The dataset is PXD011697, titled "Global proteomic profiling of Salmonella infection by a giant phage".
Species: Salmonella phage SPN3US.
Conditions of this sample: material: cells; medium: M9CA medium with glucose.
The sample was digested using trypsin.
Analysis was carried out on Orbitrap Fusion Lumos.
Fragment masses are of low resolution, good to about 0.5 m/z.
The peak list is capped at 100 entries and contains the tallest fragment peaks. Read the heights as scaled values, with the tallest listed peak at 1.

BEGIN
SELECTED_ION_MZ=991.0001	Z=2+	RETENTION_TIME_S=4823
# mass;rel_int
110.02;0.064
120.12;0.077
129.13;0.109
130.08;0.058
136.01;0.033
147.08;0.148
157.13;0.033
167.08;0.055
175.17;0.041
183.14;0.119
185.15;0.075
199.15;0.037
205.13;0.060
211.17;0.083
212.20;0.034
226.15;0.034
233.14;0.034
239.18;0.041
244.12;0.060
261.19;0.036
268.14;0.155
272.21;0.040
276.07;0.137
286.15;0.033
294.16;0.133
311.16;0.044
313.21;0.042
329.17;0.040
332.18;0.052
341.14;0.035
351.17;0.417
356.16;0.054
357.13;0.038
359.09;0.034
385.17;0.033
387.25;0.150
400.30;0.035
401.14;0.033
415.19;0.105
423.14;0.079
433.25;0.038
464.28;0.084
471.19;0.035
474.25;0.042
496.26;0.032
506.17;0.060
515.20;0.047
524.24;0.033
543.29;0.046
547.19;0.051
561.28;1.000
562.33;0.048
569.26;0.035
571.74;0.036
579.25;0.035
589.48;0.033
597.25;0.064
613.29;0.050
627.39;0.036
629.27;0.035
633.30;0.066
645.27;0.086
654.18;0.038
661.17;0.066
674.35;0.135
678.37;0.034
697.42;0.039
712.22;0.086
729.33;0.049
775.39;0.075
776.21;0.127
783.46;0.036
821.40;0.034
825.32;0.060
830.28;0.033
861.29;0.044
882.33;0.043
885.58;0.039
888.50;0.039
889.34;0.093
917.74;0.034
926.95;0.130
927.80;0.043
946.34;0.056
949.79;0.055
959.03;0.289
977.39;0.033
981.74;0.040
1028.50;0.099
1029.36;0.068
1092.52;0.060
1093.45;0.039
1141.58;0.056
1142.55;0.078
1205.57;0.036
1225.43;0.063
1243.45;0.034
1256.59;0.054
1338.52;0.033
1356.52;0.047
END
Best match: FGAM(+15.99)THDLGM(+15.99)LTLPIGFK - 0.99
Calculated mass: 1979.9849 Da
Precursor error: +0.4 ppm
Explained intensity: 46%
Bonds covered: 16 of 17
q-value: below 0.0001
Organism: Salmonella phage
Order not shown by the fragments: F1-G2
Fragment annotation: 110.02 is immonium H | 129.13 is y_1-H2O | 147.08 is y_1 | 205.13 is b_2 | 276.07 is b_3 | 294.16 is y_2 | 351.17 is y_3 | 423.14 is b_4 | 464.28 is y_4 | 496.26 is a_5 | 506.17 is b_5-H2O | 524.24 is b_5 | 543.29 is y_5-H2O | 561.28 is y_5 | 562.33 is y_5 iso1 | 633.30 is a_6 | 645.27 is b_12-H2O 2+ | 661.17 is b_6 | 674.35 is y_6 | 775.39 is y_7 | 776.21 is b_7 | 861.29 is a_8 | 888.50 is y_8 | 889.34 is b_8 | 946.34 is b_9 | 1092.52 is y_10 | 1093.45 is b_10 | 1205.57 is y_11